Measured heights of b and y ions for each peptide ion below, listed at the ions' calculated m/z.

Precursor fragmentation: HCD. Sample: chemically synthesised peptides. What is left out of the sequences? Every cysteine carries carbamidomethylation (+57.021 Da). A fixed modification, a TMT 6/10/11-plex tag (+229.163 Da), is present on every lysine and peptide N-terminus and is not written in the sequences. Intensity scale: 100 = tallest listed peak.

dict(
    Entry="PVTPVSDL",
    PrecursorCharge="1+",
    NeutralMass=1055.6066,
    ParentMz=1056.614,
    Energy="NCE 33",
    peak_mz=[527.339, 426.291, 925.519, 723.460, 530.282, 810.492, 631.330, 327.223, 624.392],
    int=[100, 63, 23, 20, 9, 8, 4, 3, 1],
    label=["b3", "b2", "b7", "b5", "y5", "b6", "y6", "b1", "b4"]
)

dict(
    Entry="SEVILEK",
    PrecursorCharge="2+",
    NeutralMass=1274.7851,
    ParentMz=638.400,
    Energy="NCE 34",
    peak_mz=[446.245, 545.313, 658.397, 618.402, 376.276, 731.486, 505.318, 900.524, 771.481, 830.555, 317.202, 959.597],
    int=[100, 100, 99, 98, 86, 81, 54, 50, 47, 46, 38, 19],
    label=["b2", "b3", "b4", "y3", "y1", "y4", "y2", "b6", "b5", "y5", "b1", "y6"]
)

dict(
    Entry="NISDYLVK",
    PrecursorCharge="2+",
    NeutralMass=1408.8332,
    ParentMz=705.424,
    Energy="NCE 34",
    peak_mz=[659.356, 376.276, 751.492, 344.213, 457.297, 475.344, 953.551, 935.504, 1034.572, 822.419, 588.428, 1066.635, 544.329, 866.518],
    int=[100, 82, 75, 61, 43, 37, 35, 31, 26, 24, 21, 17, 14, 11],
    label=["b4", "y1", "y4", "b1", "b2", "y2", "y6", "b6", "b7", "b5", "y3", "y7", "b3", "y5"]
)

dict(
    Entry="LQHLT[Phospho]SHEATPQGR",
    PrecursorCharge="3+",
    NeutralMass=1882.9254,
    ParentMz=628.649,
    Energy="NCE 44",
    peak_mz=[471.313, 629.337, 608.372, 758.379, 457.252, 175.119, 343.254, 304.690, 558.299, 895.438, 721.456, 982.470, 448.223, 714.348, 232.140, 360.199, 229.130, 361.232],
    int=[100, 63, 59, 46, 43, 37, 37, 20, 15, 12, 11, 9, 7, 7, 5, 4, 3, 3],
    label=["b2", "y6", "b3", "y7", "y4", "y1", "b1", "b3++", "y5", "y8", "b4", "y9", "y8++", "b10++", "y2", "y3", "y4++", "b4++"]
)